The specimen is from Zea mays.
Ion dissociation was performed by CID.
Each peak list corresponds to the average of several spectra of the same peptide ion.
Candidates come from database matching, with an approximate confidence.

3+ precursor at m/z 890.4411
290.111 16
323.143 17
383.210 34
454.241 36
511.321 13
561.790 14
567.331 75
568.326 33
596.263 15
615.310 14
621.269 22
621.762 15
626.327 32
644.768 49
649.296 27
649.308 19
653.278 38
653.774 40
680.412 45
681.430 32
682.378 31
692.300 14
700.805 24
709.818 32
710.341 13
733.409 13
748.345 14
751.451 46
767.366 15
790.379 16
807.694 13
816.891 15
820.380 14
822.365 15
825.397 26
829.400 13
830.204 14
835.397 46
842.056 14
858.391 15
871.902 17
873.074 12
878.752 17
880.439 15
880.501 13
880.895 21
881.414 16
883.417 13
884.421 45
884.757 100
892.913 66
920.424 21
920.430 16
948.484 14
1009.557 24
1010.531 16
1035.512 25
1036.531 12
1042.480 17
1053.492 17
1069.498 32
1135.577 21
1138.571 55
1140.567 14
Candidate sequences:
  QSEKEDMEINTILEEEALIAAHR, probability 0.99
Calculated mass: 2668.3014 Da; Explained intensity: 45%; Backbone bonds with an ion: 10 of 22; Order not fixed by the main ion series: Q1-N10, A21-R23
Labelled peaks:
- 884.757: parent-NH3³⁺
- 567.331: y5
- 1138.571: y10
- 644.768: b11-NH3²⁺
- 751.451: y7
- 884.421: parent-H2O³⁺
- 680.412: y6
- 653.774: b11²⁺ M+1
- 653.278: b11²⁺
- 454.241: y4
- 383.210: y3
- 568.326: y5 M+1
- 709.818: b12²⁺
- 626.327: y11²⁺
- 700.805: b12-H2O²⁺
- 822.365: b14-NH3²⁺
- 733.409: y13²⁺
- 880.501: y8